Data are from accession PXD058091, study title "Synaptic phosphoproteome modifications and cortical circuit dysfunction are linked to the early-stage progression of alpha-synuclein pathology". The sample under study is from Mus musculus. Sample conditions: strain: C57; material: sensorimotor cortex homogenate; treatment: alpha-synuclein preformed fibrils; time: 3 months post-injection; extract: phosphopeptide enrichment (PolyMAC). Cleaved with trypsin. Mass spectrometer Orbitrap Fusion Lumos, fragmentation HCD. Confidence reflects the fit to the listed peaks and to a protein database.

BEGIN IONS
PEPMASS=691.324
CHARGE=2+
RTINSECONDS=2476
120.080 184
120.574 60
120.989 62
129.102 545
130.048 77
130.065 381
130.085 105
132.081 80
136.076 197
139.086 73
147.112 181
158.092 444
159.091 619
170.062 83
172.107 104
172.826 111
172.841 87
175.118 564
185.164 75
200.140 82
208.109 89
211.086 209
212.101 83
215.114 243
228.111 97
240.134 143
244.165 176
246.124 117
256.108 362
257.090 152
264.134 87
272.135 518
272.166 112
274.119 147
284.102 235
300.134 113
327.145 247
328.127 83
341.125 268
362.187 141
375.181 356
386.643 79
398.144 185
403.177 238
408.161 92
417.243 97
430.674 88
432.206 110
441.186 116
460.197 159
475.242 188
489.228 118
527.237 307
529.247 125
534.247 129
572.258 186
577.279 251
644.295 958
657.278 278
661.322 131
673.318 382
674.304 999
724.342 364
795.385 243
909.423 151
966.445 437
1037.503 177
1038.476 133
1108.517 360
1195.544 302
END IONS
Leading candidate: WSAAGNAFC[Carbamidomethyl]QAAK (prob. 99%)
Molecular formula: C60H88N18O18S
Calculated monoisotopic mass: 1380.6245 Da
Explained intensity: 32%
Bonds covered: 9 of 12
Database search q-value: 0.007
Measured neutral mass: 1380.633 Da
Residues whose order the peaks leave open: Q10-A12
Assignments: imm W = 159.09 | y1-H2O = 129.10 | y9 = 966.45 | y6 = 724.34 | b2-H2O = 256.11 | y11 = 1108.52 | y12 = 1195.54 | y5 = 577.28 | b3-H2O = 327.15 | y7 = 795.39 | imm F = 120.08 | y1 = 147.11 | y8 = 909.42 | b2 = 274.12 | a2 = 246.12 | y3-NH3 = 272.17 | y1-NH3 = 130.09 | y4 = 417.24 | y2-H2O = 200.14